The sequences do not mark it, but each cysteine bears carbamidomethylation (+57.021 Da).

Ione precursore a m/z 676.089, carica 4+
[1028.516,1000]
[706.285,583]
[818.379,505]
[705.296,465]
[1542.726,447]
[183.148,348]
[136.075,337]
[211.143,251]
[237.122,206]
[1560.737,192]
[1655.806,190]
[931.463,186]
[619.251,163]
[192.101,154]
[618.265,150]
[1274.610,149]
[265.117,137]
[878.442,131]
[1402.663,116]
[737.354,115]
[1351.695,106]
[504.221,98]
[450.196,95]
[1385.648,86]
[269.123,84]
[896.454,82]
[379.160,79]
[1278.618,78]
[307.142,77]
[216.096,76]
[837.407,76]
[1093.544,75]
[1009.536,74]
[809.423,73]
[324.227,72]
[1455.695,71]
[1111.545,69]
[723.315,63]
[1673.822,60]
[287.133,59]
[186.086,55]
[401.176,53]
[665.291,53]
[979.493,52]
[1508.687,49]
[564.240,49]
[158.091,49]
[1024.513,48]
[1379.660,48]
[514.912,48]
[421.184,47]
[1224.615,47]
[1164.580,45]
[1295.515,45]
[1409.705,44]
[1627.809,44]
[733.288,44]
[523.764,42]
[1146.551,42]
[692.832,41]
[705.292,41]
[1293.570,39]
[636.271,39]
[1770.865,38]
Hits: none found
Neutral mass: 2700.327 Da

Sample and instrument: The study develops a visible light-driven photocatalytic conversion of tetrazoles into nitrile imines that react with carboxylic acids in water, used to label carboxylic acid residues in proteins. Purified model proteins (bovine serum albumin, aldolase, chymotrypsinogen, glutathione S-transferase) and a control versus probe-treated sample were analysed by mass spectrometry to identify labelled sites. Proteins were cut into peptides with trypsin. Fragmentation = HCD.